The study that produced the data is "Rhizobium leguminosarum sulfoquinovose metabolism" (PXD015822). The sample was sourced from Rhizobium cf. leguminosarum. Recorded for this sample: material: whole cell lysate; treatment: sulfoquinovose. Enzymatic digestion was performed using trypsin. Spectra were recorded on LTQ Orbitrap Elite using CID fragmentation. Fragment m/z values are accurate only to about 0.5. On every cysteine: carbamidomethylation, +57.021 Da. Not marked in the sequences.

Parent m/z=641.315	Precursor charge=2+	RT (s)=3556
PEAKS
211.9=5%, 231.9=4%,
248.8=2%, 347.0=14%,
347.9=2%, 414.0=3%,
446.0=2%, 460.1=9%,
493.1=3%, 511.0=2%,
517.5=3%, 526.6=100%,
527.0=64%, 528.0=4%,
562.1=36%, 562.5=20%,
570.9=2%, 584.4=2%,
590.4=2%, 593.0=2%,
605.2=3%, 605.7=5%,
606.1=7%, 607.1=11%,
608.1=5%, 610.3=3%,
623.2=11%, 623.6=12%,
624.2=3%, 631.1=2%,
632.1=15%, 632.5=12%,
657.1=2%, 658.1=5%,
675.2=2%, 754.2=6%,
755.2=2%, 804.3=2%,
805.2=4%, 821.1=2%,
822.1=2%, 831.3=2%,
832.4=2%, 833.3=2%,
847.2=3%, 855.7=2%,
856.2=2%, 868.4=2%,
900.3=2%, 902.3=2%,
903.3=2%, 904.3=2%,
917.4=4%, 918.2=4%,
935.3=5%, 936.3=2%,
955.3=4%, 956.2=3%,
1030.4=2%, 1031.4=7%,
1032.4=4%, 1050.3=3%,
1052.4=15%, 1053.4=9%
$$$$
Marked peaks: [(231.9, "y2"), (347.0, "y3"), (460.1, "y4"), (607.1, "y5"), (754.2, "y6"), (868.4, "y7"), (955.3, "y8"), (1052.4, "y9"), (526.6, "y9++"), (562.1, "y10++"), (414.0, "b5"), (675.2, "b7"), (822.1, "b8"), (935.3, "b9"), (1050.3, "b10"), (211.9, "b3-H2O"), (511.0, "b6-NH3"), (657.1, "b7-H2O"), (658.1, "b7-NH3"), (804.3, "b8-H2O"), (805.2, "b8-NH3"), (917.4, "b9-H2O"), (632.1, "parent-H2O++"), (608.1, "y5 isotope"), (755.2, "y6 isotope"), (936.3, "b9 isotope"), (956.2, "y8 isotope"), (1053.4, "y9 isotope")]
Best match: GTAPSNFFIN[Deamidated]GR
How sure: confident
Formula: C57H84N16O18
Calculated mass: 1280.6150 Da
Share of listed intensity explained: 57%
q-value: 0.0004
Precursor neutral mass: 1280.615 Da
Order taken from the database: G1-T2, G11-R12